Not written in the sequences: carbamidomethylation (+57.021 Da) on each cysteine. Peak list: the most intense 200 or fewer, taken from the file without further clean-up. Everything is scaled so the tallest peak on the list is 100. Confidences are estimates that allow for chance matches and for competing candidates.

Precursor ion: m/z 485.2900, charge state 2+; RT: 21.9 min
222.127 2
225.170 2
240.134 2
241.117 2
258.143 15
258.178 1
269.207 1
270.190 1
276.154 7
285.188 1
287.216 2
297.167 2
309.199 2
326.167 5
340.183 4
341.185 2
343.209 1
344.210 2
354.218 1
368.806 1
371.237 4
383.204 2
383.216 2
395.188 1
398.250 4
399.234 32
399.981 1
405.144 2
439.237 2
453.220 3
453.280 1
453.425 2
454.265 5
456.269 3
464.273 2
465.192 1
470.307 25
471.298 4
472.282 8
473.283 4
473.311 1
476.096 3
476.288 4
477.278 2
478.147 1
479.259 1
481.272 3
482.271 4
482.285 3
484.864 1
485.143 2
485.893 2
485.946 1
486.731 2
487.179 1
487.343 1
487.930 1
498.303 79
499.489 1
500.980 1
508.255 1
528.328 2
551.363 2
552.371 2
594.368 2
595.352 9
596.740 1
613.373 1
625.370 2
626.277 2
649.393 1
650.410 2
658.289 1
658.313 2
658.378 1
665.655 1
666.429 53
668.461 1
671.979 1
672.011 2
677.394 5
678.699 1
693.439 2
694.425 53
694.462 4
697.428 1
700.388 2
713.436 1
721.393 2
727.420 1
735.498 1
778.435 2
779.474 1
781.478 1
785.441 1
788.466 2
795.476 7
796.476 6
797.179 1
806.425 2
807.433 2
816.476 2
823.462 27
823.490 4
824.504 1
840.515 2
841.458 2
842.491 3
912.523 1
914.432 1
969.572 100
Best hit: RIEVPVEK
Estimated probability: 0.99
PTMs: none
Theoretical neutral mass: 968.5655 Da
Backbone bonds with an ion: 6 of 7
Species: Caulobacter vibrioides
Neutral mass: 968.565 Da
Stretches of unproven order: R1-I2
Annotation: [(969.572, "parent"), (498.303, "b4"), (694.425, "b6"), (666.429, "a6"), (399.234, "b3"), (823.462, "b7"), (470.307, "a4"), (258.143, "y2-18"), (595.352, "b5"), (472.282, "y4"), (276.154, "y2"), (795.476, "y7-18"), (796.476, "y7-18+i"), (677.394, "b6-17"), (454.265, "y4-18"), (473.283, "y4+i"), (371.237, "a3"), (476.288, "parent-18(2+)"), (481.272, "b4-17"), (806.425, "b7-17"), (807.433, "b7-17+i"), (700.388, "y6"), (270.190, "b2")]

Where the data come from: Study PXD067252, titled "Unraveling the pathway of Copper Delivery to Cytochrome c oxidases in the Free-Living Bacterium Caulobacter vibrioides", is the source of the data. The sample was sourced from Caulobacter vibrioides NA1000. Enzyme used for proteolysis: trypsin. Recorded on timsTOF Pro.